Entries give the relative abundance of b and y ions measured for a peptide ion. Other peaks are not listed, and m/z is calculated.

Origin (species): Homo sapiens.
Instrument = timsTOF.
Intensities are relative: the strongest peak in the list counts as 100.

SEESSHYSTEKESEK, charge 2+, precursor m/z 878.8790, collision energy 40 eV
• 276.155 → 51 [y2]
• 492.230 → 53 [y4]
• 620.325 → 52 [y5]
• 657.247 → 38 [b6]
• 820.311 → 38 [b7]
• 937.447 → 100 [y8]
• 1008.391 → 26 [b9]
• 1100.511 → 36 [y9]
• 1237.570 → 50 [y10]

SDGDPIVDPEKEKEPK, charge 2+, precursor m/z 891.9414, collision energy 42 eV
• 260.088 → 100 [b3]
• 585.251 → 42 [b6]
• 684.320 → 46 [b7]
• 799.347 → 77 [b8]
• 984.536 → 20 [y8]
• 1099.563 → 44 [y9]
• 1198.631 → 18 [y10]

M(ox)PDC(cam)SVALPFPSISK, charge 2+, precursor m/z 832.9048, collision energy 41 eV
• 360.122 → 25 [b3]
• 434.261 → 48 [y4]
• 520.153 → 41 [b4]
• 531.314 → 35 [y5]
• 607.185 → 42 [b5]
• 678.382 → 8 [y6]
• 706.253 → 28 [b6]
• 775.435 → 100 [y7]
• 777.291 → 23 [b7]
• 888.519 → 20 [y8]
• 890.375 → 20 [b8]
• 959.556 → 15 [y9]
• 1058.625 → 24 [y10]
• 1134.496 → 14 [b10]
• 1305.687 → 10 [y12]
• 1420.714 → 3 [y13]

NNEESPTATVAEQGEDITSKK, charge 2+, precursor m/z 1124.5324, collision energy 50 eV
• 487.178 → 32 [b4]
• 574.210 → 47 [b5]
• 843.348 → 16 [b8]
• 877.463 → 53 [y8]
• 1114.501 → 100 [b11]
• 1205.601 → 36 [y11]
• 1304.669 → 18 [y12]

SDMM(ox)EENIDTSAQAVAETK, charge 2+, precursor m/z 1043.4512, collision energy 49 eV
• 248.160 → 28 [y2]
• 334.107 → 40 [b3]
• 377.203 → 39 [y3]
• 448.240 → 100 [y4]
• 481.142 → 24 [b4]
• 547.309 → 16 [y5]
• 610.185 → 24 [b5]
• 618.346 → 62 [y6]
• 739.227 → 20 [b6]
• 746.404 → 15 [y7]
• 817.441 → 37 [y8]
• 853.270 → 22 [b7]
• 904.473 → 49 [y9]
• 966.354 → 23 [b8]
• 1005.521 → 27 [y10]
• 1081.381 → 44 [b9]
• 1120.548 → 38 [y11]
• 1233.632 → 36 [y12]
• 1347.675 → 15 [y13]

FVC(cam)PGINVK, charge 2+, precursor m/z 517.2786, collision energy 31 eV
• 247.144 → 65 [b2]
• 360.224 → 51 [y3]
• 407.175 → 35 [b3]
• 473.308 → 47 [y4]
• 530.330 → 24 [y5]
• 627.382 → 32 [y6]
• 787.413 → 100 [y7]

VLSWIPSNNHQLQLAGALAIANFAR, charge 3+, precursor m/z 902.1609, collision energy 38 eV
• 300.192 → 62 [b3]
• 486.271 → 38 [b4]
• 507.267 → 51 [y4]
• 578.305 → 54 [y5]
• 599.355 → 35 [b5]
• 691.389 → 25 [y6]
• 762.426 → 47 [y7]
• 851.457 → 37 [b15²⁺]
• 875.510 → 29 [y8]
• 915.487 → 49 [b17²⁺]
• 946.547 → 24 [y9]
• 1053.564 → 54 [y20²⁺]
• 1074.605 → 32 [y11]
• 1110.106 → 58 [y21²⁺]
• 1315.748 → 35 [y13]
• 1389.727 → 100 [b12]

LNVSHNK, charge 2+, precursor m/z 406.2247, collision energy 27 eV
• 261.156 → 77 [y2]
• 398.215 → 82 [y3]
• 485.247 → 42 [y4]
• 551.294 → 34 [b5]
• 584.315 → 100 [y5]
• 698.358 → 83 [y6]